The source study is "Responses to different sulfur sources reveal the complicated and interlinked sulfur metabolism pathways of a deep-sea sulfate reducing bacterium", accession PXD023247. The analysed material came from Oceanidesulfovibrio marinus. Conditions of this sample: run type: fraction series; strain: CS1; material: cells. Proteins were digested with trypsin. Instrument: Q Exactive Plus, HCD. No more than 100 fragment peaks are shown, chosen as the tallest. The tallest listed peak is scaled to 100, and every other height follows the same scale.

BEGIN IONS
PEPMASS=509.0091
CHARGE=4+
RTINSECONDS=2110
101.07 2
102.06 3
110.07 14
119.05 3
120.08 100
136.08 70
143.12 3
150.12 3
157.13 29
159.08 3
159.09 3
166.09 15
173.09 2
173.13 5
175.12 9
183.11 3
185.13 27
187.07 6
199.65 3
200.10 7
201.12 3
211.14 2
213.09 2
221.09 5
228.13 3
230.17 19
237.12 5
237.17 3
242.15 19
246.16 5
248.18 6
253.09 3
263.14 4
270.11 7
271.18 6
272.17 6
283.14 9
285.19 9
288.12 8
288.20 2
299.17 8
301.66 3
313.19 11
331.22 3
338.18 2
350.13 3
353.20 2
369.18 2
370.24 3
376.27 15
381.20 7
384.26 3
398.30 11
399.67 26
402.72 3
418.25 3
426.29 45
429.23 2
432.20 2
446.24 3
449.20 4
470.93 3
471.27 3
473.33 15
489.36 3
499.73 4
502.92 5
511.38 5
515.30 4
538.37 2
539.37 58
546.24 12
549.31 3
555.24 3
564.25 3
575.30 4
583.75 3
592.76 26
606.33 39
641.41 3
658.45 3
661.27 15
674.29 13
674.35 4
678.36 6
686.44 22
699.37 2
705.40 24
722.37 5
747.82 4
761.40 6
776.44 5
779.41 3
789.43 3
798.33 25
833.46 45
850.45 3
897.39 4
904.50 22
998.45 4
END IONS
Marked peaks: {"175.12": "y1 +R", "272.17": "y2 +P", "432.20": "y3 +C(+57.02)", "546.24": "y4 +N", "661.27": "y5 +D", "798.33": "y6 +H", "399.67": "y6^2+", "897.39": "y7 +V", "449.20": "y7^2+", "998.45": "y8 +T", "499.73": "y8^2+", "564.25": "y9^2+ +E", "592.76": "y10^2+ +G", "674.29": "y11^2+ +Y", "747.82": "y12^2+ +F", "426.29": "b2 +(+229.16)-PV", "539.37": "b3 +L", "686.44": "b4 +F", "555.24": "y9-H2O^2+", "583.75": "y10-H2O^2+", "398.30": "a2", "511.38": "a3", "658.45": "a4", "159.08": "internal-GE-CO", "173.13": "internal-TV-CO", "183.11": "internal-TV-H2O", "187.07": "internal-GE", "201.12": "internal-TV", "221.09": "internal-YG", "253.09": "internal-HD", "270.11": "internal-GET-H2O", "288.12": "internal-GET", "338.18": "internal-TVH", "350.13": "internal-YGE", "102.06": "immonium E", "110.07": "immonium H", "120.08": "immonium F", "136.08": "immonium Y", "230.17": "intact tag"}
Interpretation: (+229.16)-PVLFYGETVHDNC(+57.02)PR - confident, 99%
Monoisotopic mass: 2032.0039 Da; Precursor mass error: +1.6 ppm; Bonds covered: 13 of 14; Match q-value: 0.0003; Source protein: cytochrome-c3 hydrogenase (DQK91_07030, A0A6P1ZIM3); Protein positions: 226-240; Measured neutral mass: 2032.007 Da